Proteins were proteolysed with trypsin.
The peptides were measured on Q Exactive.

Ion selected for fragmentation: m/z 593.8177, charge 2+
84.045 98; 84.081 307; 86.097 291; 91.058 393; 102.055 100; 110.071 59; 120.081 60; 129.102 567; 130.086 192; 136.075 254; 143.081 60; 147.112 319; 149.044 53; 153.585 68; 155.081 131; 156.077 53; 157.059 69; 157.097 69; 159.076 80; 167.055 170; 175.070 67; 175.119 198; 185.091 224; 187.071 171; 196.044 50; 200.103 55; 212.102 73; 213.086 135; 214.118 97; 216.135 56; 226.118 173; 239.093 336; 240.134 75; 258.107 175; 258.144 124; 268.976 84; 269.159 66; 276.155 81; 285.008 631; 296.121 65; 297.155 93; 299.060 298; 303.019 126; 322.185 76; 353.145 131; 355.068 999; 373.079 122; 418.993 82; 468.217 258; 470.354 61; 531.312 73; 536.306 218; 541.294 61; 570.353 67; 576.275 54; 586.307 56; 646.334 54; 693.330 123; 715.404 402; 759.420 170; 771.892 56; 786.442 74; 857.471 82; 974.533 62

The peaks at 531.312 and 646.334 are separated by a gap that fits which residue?
The difference is 115.022, which corresponds to aspartate (D), residue mass 115.027.

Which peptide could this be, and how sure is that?
DPSKLDAALEK [99%]

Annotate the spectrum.
129.102 (y1-H2O), 147.112 (y1), 84.081 (Imm-K-NH3), 86.097 (Imm-L/I), 185.091 (a2), 536.306 (y10²⁺), 130.086 (y1-NH3), 759.420 (y7), 213.086 (b2), 258.144 (y2-H2O), 102.055 (Imm-E), 84.045 (Imm-E-H2O), 276.155 (y2), 531.312 (y5), 974.533 (y9), 541.294 (b5), 646.334 (y6)

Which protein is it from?
Alanine--tRNA ligase (alaS, A0A0K2GD80), residues 856 to 866.

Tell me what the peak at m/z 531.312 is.
The peak at m/z 531.312 is assigned to y5, which represents the last 5 residues (AALEK), charge 1+.

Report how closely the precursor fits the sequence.
By calculation the m/z is 593.8193, which means an error of -2.8 ppm.

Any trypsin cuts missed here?
The peptide has 1, after K4.